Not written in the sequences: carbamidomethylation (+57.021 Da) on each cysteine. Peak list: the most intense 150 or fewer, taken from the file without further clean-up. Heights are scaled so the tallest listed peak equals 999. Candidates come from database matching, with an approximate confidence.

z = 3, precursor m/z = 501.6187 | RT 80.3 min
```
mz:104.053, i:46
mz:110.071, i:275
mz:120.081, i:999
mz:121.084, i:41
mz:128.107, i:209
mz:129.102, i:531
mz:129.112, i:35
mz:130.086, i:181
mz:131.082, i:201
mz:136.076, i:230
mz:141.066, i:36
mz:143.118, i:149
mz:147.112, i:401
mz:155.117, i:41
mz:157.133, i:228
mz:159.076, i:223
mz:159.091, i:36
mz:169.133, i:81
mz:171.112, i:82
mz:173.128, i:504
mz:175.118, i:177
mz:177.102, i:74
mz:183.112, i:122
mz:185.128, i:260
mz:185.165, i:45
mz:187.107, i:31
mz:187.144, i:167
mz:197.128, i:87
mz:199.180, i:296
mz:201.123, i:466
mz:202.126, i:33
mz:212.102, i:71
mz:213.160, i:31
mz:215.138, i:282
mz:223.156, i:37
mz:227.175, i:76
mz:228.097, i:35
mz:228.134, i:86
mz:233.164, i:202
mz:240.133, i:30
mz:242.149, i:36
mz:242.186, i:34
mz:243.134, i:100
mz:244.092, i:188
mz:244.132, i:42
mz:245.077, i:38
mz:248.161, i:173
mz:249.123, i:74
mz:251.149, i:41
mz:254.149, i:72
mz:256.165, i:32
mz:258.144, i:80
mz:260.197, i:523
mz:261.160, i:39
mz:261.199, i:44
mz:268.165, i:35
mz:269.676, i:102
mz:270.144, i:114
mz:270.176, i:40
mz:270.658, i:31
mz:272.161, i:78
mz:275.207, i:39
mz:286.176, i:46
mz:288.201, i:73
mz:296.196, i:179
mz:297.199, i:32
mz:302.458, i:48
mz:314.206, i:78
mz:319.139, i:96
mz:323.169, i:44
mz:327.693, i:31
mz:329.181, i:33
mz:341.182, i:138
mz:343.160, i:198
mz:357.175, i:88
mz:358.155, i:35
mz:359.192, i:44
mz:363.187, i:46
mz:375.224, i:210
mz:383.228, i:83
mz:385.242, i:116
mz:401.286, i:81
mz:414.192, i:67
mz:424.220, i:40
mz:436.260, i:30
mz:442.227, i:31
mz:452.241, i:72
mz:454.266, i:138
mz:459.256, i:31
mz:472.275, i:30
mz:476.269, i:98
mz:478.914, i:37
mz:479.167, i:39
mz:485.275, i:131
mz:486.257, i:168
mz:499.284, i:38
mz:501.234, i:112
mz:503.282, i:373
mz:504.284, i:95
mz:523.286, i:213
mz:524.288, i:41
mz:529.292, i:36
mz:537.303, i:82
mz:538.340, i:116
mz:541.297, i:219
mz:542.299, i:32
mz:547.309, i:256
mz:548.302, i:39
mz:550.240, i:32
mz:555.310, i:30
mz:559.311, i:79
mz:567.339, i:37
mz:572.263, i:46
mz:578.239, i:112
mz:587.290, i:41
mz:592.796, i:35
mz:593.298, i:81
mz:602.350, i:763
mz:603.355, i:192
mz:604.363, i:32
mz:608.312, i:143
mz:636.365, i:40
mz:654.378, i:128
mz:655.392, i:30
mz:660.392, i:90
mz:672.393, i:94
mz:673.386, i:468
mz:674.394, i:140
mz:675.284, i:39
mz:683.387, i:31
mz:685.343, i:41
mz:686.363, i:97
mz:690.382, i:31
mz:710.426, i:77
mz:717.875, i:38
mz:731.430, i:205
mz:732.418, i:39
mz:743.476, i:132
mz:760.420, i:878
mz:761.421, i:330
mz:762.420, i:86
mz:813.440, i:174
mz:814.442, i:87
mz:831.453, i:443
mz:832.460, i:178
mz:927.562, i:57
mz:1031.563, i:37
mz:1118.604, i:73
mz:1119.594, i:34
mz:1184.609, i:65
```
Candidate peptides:
* VTLASSLASAVQDIK, 99%
Bonds covered: 13 of 14; Neutral mass: 1501.834 Da; Stretches of unproven order: V1-T2
Peak labels:
129.102: y1-H2O
130.086: y1-NH3
131.082: internal AS-CO
141.066: internal AS-H2O
143.118: internal AV-CO
147.112: y1
157.133: internal LA-CO
159.076: internal AS
171.112: internal AV
173.128: a2
183.112: b2-H2O
185.128: internal LA
187.144: internal TL-CO
197.128: internal TL-H2O
201.123: b2
202.126: b2 13C
215.138: internal TL
228.134: internal VQ
240.133: internal SAV-H2O
242.186: y2-H2O
244.092: internal QD
254.149: internal LAS-H2O
258.144: internal SAV
260.197: y2
261.199: y2 13C
268.165: internal TLA-H2O
272.161: internal LAS
286.176: internal TLA
296.196: b3-H2O
297.199: b3-H2O 13C
314.206: b3
329.181: internal ASAV
343.160: internal VQD
357.175: internal QDI
359.192: internal LASS
375.224: y3
385.242: b4
454.266: b5-H2O
472.275: b5
485.275: y4-H2O
486.257: y4-NH3
503.282: y4
504.284: y4 13C
541.297: b6-H2O
542.299: b6-H2O 13C
559.311: b6
602.350: y5
603.355: y5 13C
604.363: y5 13C2
654.378: b7-H2O
672.393: b7
673.386: y6
674.394: y6 13C
760.420: y7
761.421: y7 13C
762.420: y7 13C2
813.440: y8-H2O
814.442: y8-H2O 13C
831.453: y8
832.460: y8 13C
1031.563: y10
1118.604: y11

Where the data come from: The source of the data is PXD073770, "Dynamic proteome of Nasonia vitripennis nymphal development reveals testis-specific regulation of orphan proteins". The material is from Nasonia vitripennis. Protease for the digest: trypsin. Data were collected on Q Exactive HF.